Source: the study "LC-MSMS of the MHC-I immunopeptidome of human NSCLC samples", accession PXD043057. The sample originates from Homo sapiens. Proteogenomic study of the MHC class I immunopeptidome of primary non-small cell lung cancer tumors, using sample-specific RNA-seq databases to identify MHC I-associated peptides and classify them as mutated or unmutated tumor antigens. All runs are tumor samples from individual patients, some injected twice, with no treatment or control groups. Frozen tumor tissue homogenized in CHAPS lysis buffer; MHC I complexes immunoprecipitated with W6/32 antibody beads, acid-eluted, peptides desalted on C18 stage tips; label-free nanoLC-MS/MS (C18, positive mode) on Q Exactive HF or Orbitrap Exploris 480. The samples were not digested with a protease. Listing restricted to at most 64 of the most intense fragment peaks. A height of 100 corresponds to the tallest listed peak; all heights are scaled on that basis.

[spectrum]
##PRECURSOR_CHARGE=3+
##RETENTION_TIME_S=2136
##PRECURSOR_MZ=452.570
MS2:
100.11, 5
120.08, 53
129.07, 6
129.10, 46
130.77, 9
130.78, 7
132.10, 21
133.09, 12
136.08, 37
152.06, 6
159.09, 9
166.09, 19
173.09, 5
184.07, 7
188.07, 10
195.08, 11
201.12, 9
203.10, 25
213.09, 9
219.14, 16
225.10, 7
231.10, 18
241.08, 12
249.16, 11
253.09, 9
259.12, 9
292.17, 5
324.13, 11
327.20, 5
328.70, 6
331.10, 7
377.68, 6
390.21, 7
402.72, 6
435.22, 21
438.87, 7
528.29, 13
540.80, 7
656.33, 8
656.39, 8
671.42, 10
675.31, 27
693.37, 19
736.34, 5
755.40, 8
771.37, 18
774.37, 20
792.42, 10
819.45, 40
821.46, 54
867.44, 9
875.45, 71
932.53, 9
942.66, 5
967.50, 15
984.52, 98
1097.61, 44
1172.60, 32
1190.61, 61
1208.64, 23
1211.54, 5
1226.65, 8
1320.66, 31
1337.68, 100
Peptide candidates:
  EEIYKDRQKF, probability 0.99
Mods: none | Matched intensity: 43% | From protein: Flotillin-1 (FLOT1, O75955) | Protein positions: 118-127 | Protein's organism: Homo sapiens | Order taken from the database: D6-K9
Assigned peaks: 120.08 immonium F; 136.08 immonium Y; 166.09 y1; 231.10 a2; 241.08 b2-H2O; 292.17 YK internal; 402.72 y6-NH3(2+); 528.29 KDRQ internal; 540.80 y8-NH3(2+); 693.37 y5; 821.46 y6; 967.50 y7-NH3; 984.52 y7; 1097.61 y8; 1172.60 b9-H2O; 1190.61 b9; 1208.64 y9-H2O; 1226.65 y9